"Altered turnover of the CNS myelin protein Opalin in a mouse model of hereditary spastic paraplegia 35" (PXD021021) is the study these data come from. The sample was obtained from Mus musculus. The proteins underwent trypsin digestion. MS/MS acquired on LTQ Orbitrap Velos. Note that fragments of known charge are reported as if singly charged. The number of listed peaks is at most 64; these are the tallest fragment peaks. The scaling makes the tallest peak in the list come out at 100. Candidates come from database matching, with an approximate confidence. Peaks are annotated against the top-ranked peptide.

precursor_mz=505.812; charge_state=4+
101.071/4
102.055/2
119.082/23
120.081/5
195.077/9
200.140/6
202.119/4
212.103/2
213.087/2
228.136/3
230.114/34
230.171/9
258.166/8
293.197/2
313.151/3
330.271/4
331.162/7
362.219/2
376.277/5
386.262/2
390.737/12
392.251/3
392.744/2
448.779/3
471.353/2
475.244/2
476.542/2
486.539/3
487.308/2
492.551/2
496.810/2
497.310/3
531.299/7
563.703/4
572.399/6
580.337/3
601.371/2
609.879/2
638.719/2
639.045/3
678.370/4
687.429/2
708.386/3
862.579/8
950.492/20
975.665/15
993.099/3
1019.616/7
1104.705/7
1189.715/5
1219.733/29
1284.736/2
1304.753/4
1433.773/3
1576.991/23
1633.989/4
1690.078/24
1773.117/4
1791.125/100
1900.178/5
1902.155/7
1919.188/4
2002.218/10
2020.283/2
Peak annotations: y1 +K(tmt) = 376.277; y3 +K(tmt)E = 862.579; y4 +L = 975.665; y5 +E = 1104.705; y6 +D = 1219.733; y7 +K(tmt) = 1576.991; y8 +L = 1690.078; y9 +T = 1791.125; y10 +Q = 1919.188; b2 +TQ = 230.114; b3 +T = 331.162; y2-H2O = 487.308; y6-H2O++ = 601.371; y9-H2O = 1773.117; y10-NH3 = 1902.155; b2-H2O = 212.103; b2-NH3 = 213.087; b3-H2O = 313.151; b5-H2O++ = 392.251; b5-NH3++ = 392.744; a2 = 202.119; int. LK(tmt) = 471.353; int. TLK(tmt) = 572.399; int. TLK(tmt)D = 687.429; imm. Q = 101.071; imm. E = 102.055; intact tag = 230.171
Peptide: TQTLK(tmt)DELK(tmt)EK(tmt) 99%
Monoisotopic mass: 2019.2184 Da
Backbone bonds with an ion: 9 of 10
Precursor neutral mass: 2019.219 Da
Order not shown by the fragments: K9-E10